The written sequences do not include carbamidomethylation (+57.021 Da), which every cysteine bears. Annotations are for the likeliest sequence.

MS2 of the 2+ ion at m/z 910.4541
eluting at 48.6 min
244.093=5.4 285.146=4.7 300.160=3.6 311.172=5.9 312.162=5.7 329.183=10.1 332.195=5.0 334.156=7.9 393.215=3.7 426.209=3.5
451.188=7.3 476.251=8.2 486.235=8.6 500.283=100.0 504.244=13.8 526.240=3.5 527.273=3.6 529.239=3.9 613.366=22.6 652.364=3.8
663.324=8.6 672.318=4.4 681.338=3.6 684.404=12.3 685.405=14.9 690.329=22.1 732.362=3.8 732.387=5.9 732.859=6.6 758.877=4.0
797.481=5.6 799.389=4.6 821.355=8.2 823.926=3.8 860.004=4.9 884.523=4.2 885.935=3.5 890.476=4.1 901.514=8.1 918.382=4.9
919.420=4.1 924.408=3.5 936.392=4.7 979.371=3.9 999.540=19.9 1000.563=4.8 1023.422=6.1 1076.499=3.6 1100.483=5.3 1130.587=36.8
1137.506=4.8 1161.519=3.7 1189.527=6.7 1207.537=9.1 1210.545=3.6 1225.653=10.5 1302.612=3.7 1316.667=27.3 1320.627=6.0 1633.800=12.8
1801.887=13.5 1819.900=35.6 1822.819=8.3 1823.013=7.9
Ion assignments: y3 +NAK at 332.195; y5 +PA at 500.283; y6 +I at 613.366; y7 +A at 684.404; y8 +L at 797.481; y9 +S at 884.523; y10 +D at 999.540; y11 +M at 1130.587; y12 +W at 1316.667; y13^2 +F at 732.362; b3 +EGG at 244.093; b5 +IF at 504.244; b6 +W at 690.329; b7 +M at 821.355; b8 +D at 936.392; b9 +S at 1023.422; b11 +LA at 1207.537; b12 +I at 1320.627; b5-18 at 486.235; b6-18 at 672.318; b8-18 at 918.382; b11-18 at 1189.527; b12-18 at 1302.612; a5 at 476.251; precursor at 1819.900; int FW at 334.156; y13^2+i at 732.859
First choice: EGGIFWMDSLAIPANAK
Probability: 99%
Close rivals: -
PTMs: none; Elemental formula: C83H126N20O24S; Theoretical neutral mass: 1818.8975 Da; Cleavages seen: 11 of 16; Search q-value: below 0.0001; Protein's organism: Escherichia coli; Order not fixed by the main ion series: E1-G3, P13-A14, N15-K17

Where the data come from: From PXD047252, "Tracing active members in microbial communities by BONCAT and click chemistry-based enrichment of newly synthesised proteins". Organisms in this study: Saccharomyces cerevisiae and Escherichia coli str. K-12 substr. W3110. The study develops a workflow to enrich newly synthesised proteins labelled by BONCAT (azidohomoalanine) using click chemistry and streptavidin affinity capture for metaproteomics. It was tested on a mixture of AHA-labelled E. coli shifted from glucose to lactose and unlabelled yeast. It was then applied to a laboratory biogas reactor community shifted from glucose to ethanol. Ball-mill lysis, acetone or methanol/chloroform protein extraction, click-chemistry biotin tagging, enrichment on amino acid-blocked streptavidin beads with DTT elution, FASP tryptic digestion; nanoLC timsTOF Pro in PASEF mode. Recorded for this sample: extract: newly synthesised protein eluate (amino acid-blocked streptavidin beads). Protease: trypsin. Which instrument? Bruker Daltonics timsTOF series.